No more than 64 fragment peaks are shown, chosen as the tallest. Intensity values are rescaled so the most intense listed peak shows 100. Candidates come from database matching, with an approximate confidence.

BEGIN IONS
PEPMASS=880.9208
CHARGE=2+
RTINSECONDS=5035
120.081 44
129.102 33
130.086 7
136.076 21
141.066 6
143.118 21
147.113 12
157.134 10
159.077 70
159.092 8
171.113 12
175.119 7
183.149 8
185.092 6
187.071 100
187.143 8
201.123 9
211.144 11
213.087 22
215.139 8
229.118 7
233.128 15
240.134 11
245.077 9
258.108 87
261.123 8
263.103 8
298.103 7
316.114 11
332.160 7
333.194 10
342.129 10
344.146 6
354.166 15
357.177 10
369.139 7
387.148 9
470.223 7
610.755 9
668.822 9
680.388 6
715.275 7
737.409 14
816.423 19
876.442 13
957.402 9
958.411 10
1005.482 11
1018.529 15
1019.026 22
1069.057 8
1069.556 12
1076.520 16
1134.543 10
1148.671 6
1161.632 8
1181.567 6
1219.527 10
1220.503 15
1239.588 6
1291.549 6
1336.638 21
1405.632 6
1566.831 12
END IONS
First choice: (pyro)-QELAPYAESVDSEALR
Probability correct: 0.90
Modified residues: cyclisation to pyroglutamate on the N-terminus | Chemical formula: C76H117N19O29 | Mass error: +0.3 ppm | Intensity explained: 15% | Source protein: Apolipoprotein A-IV (A0A8C4DD04) | Location: 169-184 | Organism: Dicentrarchus labrax
What each peak is: 136.076 imm. Y; 175.119 y1; 213.087 a2; 354.166 b3; 668.822 y12(2+); 876.442 y8; 1005.482 y9; 1076.520 y10; 1239.588 y11; 1336.638 y12

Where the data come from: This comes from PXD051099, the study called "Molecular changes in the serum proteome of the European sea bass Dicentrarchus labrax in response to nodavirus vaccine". Derived from Dicentrarchus labrax. Sample conditions: material: blood serum. Digested with trypsin. The mass spectrometer was Orbitrap Exploris 480.